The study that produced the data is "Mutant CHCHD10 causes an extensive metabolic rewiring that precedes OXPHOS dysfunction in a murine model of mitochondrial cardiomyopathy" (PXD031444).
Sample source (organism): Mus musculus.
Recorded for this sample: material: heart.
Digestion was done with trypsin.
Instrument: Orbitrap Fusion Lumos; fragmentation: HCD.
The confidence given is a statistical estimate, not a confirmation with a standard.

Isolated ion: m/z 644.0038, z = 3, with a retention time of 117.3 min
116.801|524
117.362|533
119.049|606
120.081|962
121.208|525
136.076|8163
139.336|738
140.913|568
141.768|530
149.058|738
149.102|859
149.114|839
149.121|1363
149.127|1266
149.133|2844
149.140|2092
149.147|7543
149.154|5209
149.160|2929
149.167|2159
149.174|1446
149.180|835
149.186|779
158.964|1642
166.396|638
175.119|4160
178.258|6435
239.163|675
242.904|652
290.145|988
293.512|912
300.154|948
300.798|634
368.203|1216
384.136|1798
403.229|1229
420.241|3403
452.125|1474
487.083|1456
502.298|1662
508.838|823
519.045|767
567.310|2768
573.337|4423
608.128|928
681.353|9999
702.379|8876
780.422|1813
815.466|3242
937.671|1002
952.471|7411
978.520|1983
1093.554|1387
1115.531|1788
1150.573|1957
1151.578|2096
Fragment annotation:
imm F 120.081
imm Y 136.076
y1 175.119
y2 290.145
int EAV 300.154
y3 403.229
b1 420.241
y4 502.298
b2 567.310
y5 573.337
b3 681.353
y6 702.379
b4 780.422
y7 815.466
b6 952.471
y8 978.520
y9 1093.554
b7 1115.531
y10 1150.573
y10 isotope 1151.578
Match: [TMTpro]-DFNVGDYIEAVLDR
Est. probability: 0.99
Modified residues: a TMTpro tag on the N-terminus; Molecular formula: C80[13C]7H133N19[15N]2O28; Calculated mass: 1928.9804 Da; Precursor error: +4.7 ppm; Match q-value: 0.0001; From protein: Glycogen phosphorylase, brain form (Pygb, Q8CI94); Position in protein: 257-270; Organism: Mus musculus; Residues the ladder does not order: none